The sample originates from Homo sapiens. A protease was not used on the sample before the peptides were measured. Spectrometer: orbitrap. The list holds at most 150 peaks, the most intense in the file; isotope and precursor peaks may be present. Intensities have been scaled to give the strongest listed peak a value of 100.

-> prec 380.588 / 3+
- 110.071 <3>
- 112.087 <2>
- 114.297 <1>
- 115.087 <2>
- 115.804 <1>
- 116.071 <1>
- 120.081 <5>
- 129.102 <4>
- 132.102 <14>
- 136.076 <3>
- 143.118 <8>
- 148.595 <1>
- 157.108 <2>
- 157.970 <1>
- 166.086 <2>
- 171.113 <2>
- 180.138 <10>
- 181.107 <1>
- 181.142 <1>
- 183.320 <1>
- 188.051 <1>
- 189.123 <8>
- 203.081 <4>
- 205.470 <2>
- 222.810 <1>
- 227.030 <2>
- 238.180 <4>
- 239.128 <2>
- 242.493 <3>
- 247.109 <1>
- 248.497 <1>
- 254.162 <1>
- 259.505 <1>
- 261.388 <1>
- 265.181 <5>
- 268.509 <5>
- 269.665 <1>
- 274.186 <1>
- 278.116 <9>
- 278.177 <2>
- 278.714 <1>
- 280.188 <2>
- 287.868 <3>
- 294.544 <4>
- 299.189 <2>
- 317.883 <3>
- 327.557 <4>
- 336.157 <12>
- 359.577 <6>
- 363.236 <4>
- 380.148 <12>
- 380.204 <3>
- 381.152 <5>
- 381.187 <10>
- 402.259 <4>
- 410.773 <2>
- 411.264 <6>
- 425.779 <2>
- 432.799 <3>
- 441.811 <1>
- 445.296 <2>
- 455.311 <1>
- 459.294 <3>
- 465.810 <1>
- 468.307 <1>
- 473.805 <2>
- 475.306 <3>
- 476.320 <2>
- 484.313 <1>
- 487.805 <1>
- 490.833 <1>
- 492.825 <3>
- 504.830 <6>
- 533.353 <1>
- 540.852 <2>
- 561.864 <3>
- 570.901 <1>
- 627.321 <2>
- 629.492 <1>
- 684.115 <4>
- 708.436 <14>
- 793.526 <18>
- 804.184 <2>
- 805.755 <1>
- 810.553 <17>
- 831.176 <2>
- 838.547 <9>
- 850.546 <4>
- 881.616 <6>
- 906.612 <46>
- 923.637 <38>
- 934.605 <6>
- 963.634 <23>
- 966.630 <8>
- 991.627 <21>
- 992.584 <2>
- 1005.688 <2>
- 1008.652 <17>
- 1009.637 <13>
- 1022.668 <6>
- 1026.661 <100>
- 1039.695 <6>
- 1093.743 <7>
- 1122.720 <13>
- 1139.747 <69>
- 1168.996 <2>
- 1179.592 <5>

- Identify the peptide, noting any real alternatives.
  RRQRKLLGL (very high, 99%)

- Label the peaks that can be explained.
  112.087 is imm. R-NH3; 132.102 is y1; 148.595 is b2-NH3 2+; 157.108 is b2 2+; 171.113 is y2-H2O; 189.123 is y2; 299.189 is b4 2+; 363.236 is b5 2+; 410.773 is b6-H2O 2+; 411.264 is b6-NH3 2+; 476.320 is b7 2+; 504.830 is b8 2+; 708.436 is b5-NH3; 810.553 is a6; 838.547 is b6; 934.605 is b7-NH3; 991.627 is b8-NH3; 1008.652 is b8; 1139.747 is precursor

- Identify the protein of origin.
  DNA topoisomerase 2-alpha (TOP2A, P11388), residues 672 to 680.

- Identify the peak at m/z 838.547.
  m/z 838.547 is due to b6, that is, the first 6 residues (RRQRKL), charge 1+.

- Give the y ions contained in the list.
  y1 and y2.